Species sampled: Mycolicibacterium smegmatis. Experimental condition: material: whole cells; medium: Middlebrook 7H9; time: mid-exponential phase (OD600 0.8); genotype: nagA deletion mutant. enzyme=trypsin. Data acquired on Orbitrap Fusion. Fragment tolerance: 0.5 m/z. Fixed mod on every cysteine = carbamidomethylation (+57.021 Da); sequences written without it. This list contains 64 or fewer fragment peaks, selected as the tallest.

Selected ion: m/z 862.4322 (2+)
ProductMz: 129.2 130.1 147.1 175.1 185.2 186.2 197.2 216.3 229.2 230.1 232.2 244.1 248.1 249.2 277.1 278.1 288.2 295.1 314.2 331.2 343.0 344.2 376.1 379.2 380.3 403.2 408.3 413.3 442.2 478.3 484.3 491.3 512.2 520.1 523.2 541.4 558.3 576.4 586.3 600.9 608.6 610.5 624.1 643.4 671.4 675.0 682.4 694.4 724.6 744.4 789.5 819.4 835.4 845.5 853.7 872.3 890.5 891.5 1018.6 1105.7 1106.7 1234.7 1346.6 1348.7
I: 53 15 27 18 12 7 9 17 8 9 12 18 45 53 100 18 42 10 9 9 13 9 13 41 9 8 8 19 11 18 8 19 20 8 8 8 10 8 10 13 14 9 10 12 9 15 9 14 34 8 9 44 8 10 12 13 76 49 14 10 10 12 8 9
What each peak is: 147.1 [y1 +K], 248.1 [y2 +T], 379.2 [y3 +M], 478.3 [y4 +V], 694.4 [y6 +SE], 890.5 [y8 +PV], 1018.6 [y9 +K], 1105.7 [y10 +S], 1348.7 [y12 +DQ], 675.0 [y12^2], 724.6 [y13^2 +V], 277.1 [b2 +FE], 376.1 [b3 +V], 491.3 [b4 +D], 129.2 [y1-H2O], 230.1 [y2-H2O], 249.2 [a2], 380.3 [y3+i], 891.5 [y8+i]
Candidate peptides:
#1 FEVDQSKPVSEVMTK - 99%
PTMs: none; Monoisotopic mass: 1722.8498 Da; Mass error: +0.0 ppm; Explained intensity: 52%; Bonds covered: 11 of 14; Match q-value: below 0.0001; Source protein: Inosine-5'-monophosphate dehydrogenase (guaB, I7G4D6); Residues: 212-226; Species: Mycolicibacterium smegmatis; Observed mass: 1722.850 Da; Residues the ladder does not order: F1-E2, P8-V9, S10-E11